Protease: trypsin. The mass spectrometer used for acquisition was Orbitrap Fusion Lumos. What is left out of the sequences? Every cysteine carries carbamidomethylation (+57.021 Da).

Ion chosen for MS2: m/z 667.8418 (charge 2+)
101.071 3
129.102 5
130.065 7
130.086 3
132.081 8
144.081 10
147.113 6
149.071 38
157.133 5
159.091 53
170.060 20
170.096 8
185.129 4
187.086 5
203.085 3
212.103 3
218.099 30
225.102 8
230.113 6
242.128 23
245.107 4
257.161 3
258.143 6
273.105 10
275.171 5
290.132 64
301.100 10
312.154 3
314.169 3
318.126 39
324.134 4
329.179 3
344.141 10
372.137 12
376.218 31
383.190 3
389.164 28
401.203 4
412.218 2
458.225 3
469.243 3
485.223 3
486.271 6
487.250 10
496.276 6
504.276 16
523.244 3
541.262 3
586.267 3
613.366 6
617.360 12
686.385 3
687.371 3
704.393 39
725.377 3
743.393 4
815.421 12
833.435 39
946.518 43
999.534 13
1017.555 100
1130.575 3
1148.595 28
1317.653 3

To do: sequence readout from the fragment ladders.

Taking the precursor at m/z 667.8418 with its charge of 2+, we get a neutral mass of 1333.669 Da.

The y ladder begins at 19.018 (water plus a proton) and is read from the C-terminus:
y1 147.113: +128.095 = K
y2 275.171: +128.058 = Q
y3 376.218: +101.047 = T
y4 504.276: +128.058 = Q
y5 617.360: +113.084 = L/I
y6 704.393: +87.033 = S
y7 833.435: +129.042 = E
y8 946.518: +113.083 = L/I
y9 1017.555: +71.037 = A
y10 1148.595: +131.040 = M
Last y -> MH+ (whole peptide): 186.08 = W

b ladder, starting at 1.007 for a proton, read from the N-terminus:
b2 318.126: +317.119 = perhaps M + W (order unknown)
b3 389.164: +71.038 = A

The spectrum is assigned to WMALESLQTQK, calculated mass 1333.670 Da. Note that the steps do not separate L from I.

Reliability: near certain, 99%
Ion assignments:
ion	m/z
imm. Q	101.071
y1-H2O	129.102
y1-NH3	130.086
y1	147.113
int(AL-CO)	157.133
imm. W	159.091
int(AL)	185.129
int(MA)	203.085
int(QT-H2O)	212.103
int(QT)	230.113
y2-H2O	257.161
y2-NH3	258.143
y2	275.171
a2	290.132
int(ALE)	314.169
b2	318.126
int(SLQ)	329.179
y3	376.218
b3	389.164
int(ALES)	401.203
int(ESLQ)	458.225
y4-H2O	486.271
y4-NH3	487.250
y4	504.276
y5	617.360
y6-H2O	686.385
y6-NH3	687.371
y6	704.393
y7-H2O	815.421
y7	833.435
y8	946.518
y9	1017.555
y10-H2O	1130.575
y10	1148.595